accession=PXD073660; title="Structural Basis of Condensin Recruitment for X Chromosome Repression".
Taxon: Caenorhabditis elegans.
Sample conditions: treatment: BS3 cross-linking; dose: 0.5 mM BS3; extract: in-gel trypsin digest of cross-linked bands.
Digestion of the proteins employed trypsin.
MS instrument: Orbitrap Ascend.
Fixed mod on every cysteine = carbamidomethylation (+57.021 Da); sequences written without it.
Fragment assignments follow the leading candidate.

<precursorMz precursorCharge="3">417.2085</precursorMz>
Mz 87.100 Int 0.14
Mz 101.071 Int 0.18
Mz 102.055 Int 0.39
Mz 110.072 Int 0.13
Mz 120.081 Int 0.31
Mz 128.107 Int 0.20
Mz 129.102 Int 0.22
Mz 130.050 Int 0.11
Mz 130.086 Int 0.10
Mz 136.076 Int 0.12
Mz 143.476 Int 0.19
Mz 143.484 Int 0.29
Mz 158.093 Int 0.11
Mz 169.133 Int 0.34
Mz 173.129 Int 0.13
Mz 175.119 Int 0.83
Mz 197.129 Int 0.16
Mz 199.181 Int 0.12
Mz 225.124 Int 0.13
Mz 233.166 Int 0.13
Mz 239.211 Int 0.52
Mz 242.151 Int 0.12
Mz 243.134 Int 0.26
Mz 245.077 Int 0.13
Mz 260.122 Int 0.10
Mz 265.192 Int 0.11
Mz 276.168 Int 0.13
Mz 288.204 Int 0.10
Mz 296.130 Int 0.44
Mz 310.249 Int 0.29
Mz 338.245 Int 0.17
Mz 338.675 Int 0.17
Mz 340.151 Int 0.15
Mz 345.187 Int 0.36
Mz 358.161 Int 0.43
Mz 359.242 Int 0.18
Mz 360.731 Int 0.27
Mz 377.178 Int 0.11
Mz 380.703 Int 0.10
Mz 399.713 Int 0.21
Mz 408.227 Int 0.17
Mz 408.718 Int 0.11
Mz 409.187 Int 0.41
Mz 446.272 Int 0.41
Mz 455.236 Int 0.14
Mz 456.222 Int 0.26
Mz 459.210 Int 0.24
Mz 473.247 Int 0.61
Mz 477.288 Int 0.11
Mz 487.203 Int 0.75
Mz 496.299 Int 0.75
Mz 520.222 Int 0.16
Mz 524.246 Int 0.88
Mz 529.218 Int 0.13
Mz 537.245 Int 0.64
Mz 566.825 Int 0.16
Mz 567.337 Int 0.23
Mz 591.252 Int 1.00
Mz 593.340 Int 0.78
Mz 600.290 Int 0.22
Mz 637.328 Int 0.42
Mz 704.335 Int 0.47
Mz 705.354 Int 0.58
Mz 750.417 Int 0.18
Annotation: y1 at 175.119 | y3 at 409.187 | y4 at 537.245 | b2 at 243.134 | b3 at 358.161 | b4 at 487.203 | b5 at 600.290 | y1-NH3 at 158.093 | y3-CH4SO at 345.187 | y4-CH4SO at 473.247 | y4-NH3 at 520.222 | y4-H2O^2+ at 260.122 | b2-H2O at 225.124 | b3-H2O at 340.151 | a1 at 128.107 | a4 at 459.210 | imm. Q at 101.071 | imm. E at 102.055
Peptide matches: {"[Acetyl]-LSDELLQSM[Oxidation]R": "very likely, 85%"}
Modifications: acetylation on the N-terminus and oxidation on M9
Chemical formula: C51H88N14O20S
Share of listed intensity explained: 33%
Bond coverage: 7 of 9
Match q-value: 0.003
Protein: Chromosome condensation protein dpy-27 (dpy-27, P48996)
Residues: 494-503
Protein's organism: Caenorhabditis elegans
Precursor neutral mass: 1248.604 Da